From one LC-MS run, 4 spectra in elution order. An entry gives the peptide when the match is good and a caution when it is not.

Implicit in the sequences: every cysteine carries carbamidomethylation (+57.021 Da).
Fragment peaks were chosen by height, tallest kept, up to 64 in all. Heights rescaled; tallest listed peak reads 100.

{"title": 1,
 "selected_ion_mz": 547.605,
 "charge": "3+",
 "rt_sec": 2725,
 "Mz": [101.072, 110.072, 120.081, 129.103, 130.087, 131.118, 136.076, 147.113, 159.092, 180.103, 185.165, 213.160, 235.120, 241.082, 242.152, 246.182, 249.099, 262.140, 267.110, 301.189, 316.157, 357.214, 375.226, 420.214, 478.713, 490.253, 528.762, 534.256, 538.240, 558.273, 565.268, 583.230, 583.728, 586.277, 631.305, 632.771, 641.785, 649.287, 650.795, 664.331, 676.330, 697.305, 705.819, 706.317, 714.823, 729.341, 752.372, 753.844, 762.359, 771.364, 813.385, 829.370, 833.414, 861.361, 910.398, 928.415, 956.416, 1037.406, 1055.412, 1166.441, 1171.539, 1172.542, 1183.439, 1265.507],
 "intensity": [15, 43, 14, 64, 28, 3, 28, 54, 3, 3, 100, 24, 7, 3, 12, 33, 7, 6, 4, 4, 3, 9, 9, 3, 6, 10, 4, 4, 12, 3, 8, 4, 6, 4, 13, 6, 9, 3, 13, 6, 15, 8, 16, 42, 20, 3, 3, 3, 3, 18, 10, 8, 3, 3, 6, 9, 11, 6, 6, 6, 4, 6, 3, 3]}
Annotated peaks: 101.072 [imm(Q)]; 110.072 [imm(H)]; 129.103 [y1-H2O]; 130.087 [y1-NH3]; 147.113 [y1]; 159.092 [imm(W)]; 185.165 [a2]; 213.160 [b2]; 242.152 [internal LQ]; 246.182 [y2]; 357.214 [y3-H2O]; 375.226 [y3]; 490.253 [y4]; 528.762 [y8²⁺]; 586.277 [y9²⁺]; 641.785 [y10-H2O²⁺]; 650.795 [y10²⁺]; 676.330 [y5]; 705.819 [y11-H2O²⁺]; 706.317 [y11-NH3²⁺]; 714.823 [y11²⁺]; 762.359 [y12-H2O²⁺]; 771.364 [y12²⁺]; 813.385 [y6]; 910.398 [y7-H2O]; 928.415 [y7]; 1171.539 [y9]
Ranked matches:
1. VLQEDKDHWDEVK [0.99]
Mods: none

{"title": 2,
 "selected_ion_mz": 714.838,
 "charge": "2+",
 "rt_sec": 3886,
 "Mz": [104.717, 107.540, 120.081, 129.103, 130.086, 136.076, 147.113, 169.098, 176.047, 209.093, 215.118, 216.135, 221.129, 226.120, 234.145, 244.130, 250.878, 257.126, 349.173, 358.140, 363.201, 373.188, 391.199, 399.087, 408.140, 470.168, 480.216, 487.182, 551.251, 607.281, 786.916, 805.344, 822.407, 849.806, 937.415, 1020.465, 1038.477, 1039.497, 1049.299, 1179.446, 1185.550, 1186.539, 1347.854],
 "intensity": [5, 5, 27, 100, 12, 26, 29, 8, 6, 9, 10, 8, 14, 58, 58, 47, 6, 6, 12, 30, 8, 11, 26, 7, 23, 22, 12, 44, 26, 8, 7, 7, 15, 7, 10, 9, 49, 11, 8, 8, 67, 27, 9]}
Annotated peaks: 120.081 [imm(F)]; 129.103 [y1-H2O]; 130.086 [y1-NH3]; 147.113 [y1]; 216.135 [a2]; 226.120 [b2-H2O]; 234.145 [y2]; 244.130 [b2]; 349.173 [y3]; 363.201 [a3]; 373.188 [b3-H2O]; 391.199 [b3]; 480.216 [y4]; 551.251 [y5]; 607.281 [b5]; 822.407 [y8]; 1020.465 [y10-H2O]; 1038.477 [y10]; 1185.550 [y11]
Ranked matches:
1. DKFTDSAIAMN(+0.98)SK [0.99]
Mods: deamidation on N11

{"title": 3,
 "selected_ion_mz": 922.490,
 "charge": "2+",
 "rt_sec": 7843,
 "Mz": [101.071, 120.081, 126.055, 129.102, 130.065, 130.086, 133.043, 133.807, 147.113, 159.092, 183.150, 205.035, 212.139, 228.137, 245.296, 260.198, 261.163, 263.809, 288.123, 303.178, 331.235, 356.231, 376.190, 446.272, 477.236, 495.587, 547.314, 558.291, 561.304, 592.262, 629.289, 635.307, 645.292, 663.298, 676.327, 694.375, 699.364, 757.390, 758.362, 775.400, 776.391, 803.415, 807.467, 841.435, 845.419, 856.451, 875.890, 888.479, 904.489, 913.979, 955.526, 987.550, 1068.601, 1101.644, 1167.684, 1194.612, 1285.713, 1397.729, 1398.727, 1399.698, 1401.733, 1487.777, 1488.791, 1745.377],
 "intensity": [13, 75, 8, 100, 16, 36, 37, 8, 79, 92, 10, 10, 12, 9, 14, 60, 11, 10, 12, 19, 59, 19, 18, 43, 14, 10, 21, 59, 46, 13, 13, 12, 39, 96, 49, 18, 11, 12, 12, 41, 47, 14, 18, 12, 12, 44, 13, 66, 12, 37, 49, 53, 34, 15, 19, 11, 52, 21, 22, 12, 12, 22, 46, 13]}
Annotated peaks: 101.071 [imm(Q)]; 129.102 [y1-H2O]; 130.086 [y1-NH3]; 147.113 [y1]; 159.092 [imm(W)]; 260.198 [y2]; 356.231 [b3]; 446.272 [y3]; 558.291 [b5]; 561.304 [y4]; 676.327 [y5]; 699.364 [b13²⁺]; 757.390 [y6-H2O]; 758.362 [y6-NH3]; 775.400 [y6]; 856.451 [b8]; 888.479 [y7]; 955.526 [b9]; 987.550 [y8]; 1068.601 [b10]; 1167.684 [b11]; 1285.713 [y11]; 1397.729 [b13]; 1398.727 [b13 M+1]; 1487.777 [y13]; 1488.791 [y13 M+1]
Ranked matches:
1. KVQSDGQIVLVDDWIK selected as M+1 [0.90]
Mods: none

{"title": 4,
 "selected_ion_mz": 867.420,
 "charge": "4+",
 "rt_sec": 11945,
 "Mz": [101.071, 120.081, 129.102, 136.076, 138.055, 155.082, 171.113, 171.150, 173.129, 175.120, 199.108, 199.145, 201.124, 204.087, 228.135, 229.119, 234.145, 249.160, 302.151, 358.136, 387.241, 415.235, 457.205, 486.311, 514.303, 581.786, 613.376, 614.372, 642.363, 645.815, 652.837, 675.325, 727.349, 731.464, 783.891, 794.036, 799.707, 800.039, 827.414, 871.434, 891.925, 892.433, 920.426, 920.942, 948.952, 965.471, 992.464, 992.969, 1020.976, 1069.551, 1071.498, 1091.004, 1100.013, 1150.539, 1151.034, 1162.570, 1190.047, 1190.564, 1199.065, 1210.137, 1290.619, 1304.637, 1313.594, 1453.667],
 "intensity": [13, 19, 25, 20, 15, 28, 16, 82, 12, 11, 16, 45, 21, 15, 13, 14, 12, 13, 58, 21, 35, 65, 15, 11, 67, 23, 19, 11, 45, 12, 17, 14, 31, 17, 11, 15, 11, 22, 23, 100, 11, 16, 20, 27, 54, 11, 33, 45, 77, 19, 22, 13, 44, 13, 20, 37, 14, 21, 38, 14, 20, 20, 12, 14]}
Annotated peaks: 120.081 [imm(F)]; 136.076 [imm(Y)]; 155.082 [internal PG]; 171.113 [internal PT-CO]; 171.150 [a2]; 173.129 [internal SI-CO]; 175.120 [y1]; 199.108 [internal PT]; 199.145 [b2]; 201.124 [internal SI]; 229.119 [internal VQ(+0.98)]; 302.151 [internal PGF]; 415.235 [internal PGFI]; 514.303 [internal PGFIV]; 581.786 [y9²⁺]; 613.376 [b6]; 645.815 [y11²⁺]; 675.325 [y5]; 727.349 [y12²⁺]; 783.891 [y13²⁺]; 799.707 [y23³⁺]; 800.039 [y23³⁺ M+1]; 827.414 [y14²⁺]; 891.925 [y15²⁺]; 892.433 [y15²⁺ M+1]; 920.426 [y16²⁺]; 948.952 [y17²⁺]; 992.464 [y18²⁺]; 992.969 [y18²⁺ M+1]; 1020.976 [y19²⁺]; 1071.498 [y20²⁺]; 1091.004 [y21-H2O²⁺]; 1100.013 [y21²⁺]; 1150.539 [y22²⁺]; 1151.034 [y22²⁺ M+1]; 1162.570 [y9]; 1190.047 [y23-H2O²⁺]; 1190.564 [y23-NH3²⁺]; 1199.065 [y23²⁺]; 1290.619 [y11]; 1313.594 [y26²⁺]; 1453.667 [y12]
Ranked matches:
1. VVPGFIVQ(+0.98)GGDPTGTGSGGESIYGAPFKDEFHSR [0.75]
2. VVPGFIVQGGDPTGTGSGGESIYGAPFKDEFHSR selected as M+1 [0.20]
A deamidated peptide is hard to tell from a heavier isotope of the unmodified one.

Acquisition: The material is from Homo sapiens. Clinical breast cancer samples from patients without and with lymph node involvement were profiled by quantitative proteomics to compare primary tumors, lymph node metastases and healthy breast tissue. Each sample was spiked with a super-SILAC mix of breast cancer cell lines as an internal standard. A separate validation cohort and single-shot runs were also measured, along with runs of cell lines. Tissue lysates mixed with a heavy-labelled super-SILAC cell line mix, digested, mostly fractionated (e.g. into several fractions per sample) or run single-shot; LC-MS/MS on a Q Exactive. Sample conditions: material: cell line. Proteins were subjected to digestion with trypsin. Fragmentation mode: HCD.